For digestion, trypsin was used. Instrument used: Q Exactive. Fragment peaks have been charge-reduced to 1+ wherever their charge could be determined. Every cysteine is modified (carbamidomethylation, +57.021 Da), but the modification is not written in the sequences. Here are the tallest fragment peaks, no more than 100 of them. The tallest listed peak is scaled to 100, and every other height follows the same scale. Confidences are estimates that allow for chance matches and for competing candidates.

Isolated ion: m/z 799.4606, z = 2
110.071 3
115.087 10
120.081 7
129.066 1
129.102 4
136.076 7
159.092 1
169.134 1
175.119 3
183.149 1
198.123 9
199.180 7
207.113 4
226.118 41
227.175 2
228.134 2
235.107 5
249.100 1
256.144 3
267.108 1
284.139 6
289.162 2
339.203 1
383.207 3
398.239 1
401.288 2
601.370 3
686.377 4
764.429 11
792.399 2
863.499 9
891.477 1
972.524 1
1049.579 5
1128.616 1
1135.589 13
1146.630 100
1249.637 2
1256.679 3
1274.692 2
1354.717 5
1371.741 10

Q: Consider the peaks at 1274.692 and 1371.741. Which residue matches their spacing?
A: Spacing 97.049 -> proline (P), residue mass 97.053.

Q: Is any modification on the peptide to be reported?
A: No, none.

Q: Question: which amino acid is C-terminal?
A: Arginine, written R.

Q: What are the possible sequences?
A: LLPQPWVYAELLR, probability 99%

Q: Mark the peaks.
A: 136.076 [immonium Y]; 159.092 [immonium W]; 175.119 [y1]; 198.123 [int(PQ-CO)]; 199.180 [a2]; 207.113 [int(YA-CO)]; 226.118 [int(PQ)]; 227.175 [b2]; 235.107 [int(YA)]; 256.144 [int(PW-CO)]; 284.139 [int(PW)]; 339.203 [int(LPQ)]; 383.207 [int(PWV)]; 401.288 [y3]; 601.370 [y5]; 686.377 [y11++]; 764.429 [y6]; 863.499 [y7]; 1049.579 [y8]; 1128.616 [y9-H2O]; 1146.630 [y9]; 1256.679 [y10-H2O]; 1274.692 [y10]; 1354.717 [y11-NH3]; 1371.741 [y11]

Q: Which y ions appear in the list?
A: y1, y3, y5, y6, y7, y8, y9, y10 and y11.

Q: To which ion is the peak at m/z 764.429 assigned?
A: At m/z 764.429 the ion is y6, which denotes the last 6 residues (YAELLR), charge 1+.

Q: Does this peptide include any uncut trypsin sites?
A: No site was missed.